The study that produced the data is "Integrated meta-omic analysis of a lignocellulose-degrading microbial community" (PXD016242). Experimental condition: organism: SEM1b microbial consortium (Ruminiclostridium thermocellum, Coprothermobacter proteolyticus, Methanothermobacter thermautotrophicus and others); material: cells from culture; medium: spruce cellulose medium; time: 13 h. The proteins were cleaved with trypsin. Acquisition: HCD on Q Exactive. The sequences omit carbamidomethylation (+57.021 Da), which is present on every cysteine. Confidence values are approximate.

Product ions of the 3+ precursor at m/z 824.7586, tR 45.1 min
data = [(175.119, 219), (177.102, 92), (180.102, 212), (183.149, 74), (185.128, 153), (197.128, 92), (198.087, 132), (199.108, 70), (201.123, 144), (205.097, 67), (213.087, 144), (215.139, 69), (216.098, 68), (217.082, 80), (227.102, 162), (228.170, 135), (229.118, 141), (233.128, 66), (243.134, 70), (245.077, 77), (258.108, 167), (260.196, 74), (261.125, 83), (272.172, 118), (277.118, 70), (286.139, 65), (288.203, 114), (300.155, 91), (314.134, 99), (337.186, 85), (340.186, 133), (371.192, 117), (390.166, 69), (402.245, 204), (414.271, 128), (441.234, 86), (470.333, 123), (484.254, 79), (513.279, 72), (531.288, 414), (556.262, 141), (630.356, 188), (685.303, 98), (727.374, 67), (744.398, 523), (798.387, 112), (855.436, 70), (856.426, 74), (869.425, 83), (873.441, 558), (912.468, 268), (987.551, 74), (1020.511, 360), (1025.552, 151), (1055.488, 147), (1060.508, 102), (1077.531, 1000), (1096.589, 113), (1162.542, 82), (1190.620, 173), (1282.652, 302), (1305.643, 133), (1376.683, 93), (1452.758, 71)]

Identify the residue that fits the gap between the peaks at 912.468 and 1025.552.
The peaks are 113.084 apart, matching leucine or isoleucine (L/I) with residue mass 113.084.

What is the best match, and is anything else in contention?
VKPELTDELAADLGFENVENLR - 0.99

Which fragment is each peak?
175.119 = y1, 177.102 = internal-GF-CO, 185.128 = internal-LA, 197.128 = internal-LT-H2O, 199.108 = internal-PE-CO, 201.123 = internal-DL-CO, 205.097 = internal-GF, 215.139 = internal-LT, 217.082 = internal-TD, 227.102 = internal-PE, 228.170 = b2, 229.118 = internal-DL, 243.134 = internal-EL, 245.077 = internal-DE, 258.108 = internal-AAD, 277.118 = internal-FE, 286.139 = internal-DLG, 288.203 = y2, 300.155 = internal-ADL, 340.186 = internal-PEL, 371.192 = internal-LAAD, 402.245 = y3, 441.234 = internal-PELT, 513.279 = b9++, 531.288 = y4, 556.262 = internal-PELTD, 630.356 = y5, 685.303 = internal-PELTDE, 727.374 = y6-NH3, 744.398 = y6, 855.436 = y7-H2O, 873.441 = y7, 912.468 = b8, 1020.511 = y8, 1025.552 = b9, 1060.508 = y9-NH3, 1077.531 = y9, 1096.589 = b10, 1190.620 = y10, 1282.652 = b12, 1305.643 = y11, 1376.683 = y12, 1452.758 = b14

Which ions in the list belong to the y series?
y1, y2, y3, y4, y5, y6, y7, y8, y9, y10, y11 and y12.

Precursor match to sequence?
Expected m/z 824.7587; deviation -0.2 ppm.